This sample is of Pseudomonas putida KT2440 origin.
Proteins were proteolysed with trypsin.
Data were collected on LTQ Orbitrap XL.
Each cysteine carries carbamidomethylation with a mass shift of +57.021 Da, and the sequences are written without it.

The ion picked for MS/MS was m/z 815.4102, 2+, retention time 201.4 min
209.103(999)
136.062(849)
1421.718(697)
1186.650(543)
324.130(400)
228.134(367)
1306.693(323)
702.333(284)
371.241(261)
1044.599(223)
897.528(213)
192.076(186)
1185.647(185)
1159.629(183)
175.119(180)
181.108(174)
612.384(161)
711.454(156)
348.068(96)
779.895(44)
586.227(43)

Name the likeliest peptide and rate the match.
{"AHDFDFWVLQPVR": "99%"}

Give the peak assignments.
m/z 209.10: b2
m/z 1421.72: y11
m/z 324.13: b3
m/z 1306.69: y10
m/z 371.24: y3
m/z 1044.60: y8
m/z 897.53: y7
m/z 1159.63: y9
m/z 175.12: y1
m/z 181.11: a2
m/z 612.38: y5
m/z 711.45: y6
m/z 779.90: y12^2
m/z 586.23: b5

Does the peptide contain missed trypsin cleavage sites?
It has none.

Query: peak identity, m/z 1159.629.
The ion y9 accounts for m/z 1159.629: the last 9 residues (DFWVLQPVR), charge 1+.

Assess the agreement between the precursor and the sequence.
Calc. m/z 815.4123, error -2.5 ppm.

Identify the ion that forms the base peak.
The peak at m/z 209.103 is the ion b2, which here means the first 2 residues (AH), charge 1+.